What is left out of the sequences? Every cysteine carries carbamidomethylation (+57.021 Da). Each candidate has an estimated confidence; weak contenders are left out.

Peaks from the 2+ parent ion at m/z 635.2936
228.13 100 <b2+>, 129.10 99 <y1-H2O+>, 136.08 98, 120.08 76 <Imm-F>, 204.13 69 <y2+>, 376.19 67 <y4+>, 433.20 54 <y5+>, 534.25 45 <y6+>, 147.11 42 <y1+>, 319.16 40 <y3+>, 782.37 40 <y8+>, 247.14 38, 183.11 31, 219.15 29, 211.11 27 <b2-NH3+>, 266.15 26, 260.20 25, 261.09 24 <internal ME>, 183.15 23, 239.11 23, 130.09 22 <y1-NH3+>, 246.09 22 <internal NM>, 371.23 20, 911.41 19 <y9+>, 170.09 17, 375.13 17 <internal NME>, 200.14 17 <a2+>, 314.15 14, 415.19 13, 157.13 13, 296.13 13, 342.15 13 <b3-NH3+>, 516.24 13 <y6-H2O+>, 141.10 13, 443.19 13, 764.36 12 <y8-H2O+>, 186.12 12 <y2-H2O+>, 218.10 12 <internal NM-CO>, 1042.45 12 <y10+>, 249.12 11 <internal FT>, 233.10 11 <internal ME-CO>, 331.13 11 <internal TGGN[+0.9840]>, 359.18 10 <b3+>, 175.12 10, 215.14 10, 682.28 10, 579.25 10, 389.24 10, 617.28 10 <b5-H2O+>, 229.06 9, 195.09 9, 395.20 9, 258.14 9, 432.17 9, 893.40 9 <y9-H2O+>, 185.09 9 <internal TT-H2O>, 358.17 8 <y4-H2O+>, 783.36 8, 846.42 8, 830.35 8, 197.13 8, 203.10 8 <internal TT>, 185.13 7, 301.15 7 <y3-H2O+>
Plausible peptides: {"INMEFTTGGN[+0.9840]GK": "98%"}
Modified residues: deamidation on N10; Chemical formula: C53H84N14O20S; Calculated mass: 1268.5707 Da; Bonds covered: 9 of 11; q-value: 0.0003; From protein: Lipoprotein (TDE_0139, Q73RF0); Position in protein: 437-448; Neutral mass: 1268.573 Da; Order taken from the database: I1-N2, F5-T6

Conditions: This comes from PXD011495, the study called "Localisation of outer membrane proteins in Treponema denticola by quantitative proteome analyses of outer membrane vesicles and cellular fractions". Sample: Treponema denticola ATCC 35405. The digesting enzyme was trypsin. Acquisition instrument: Q Exactive.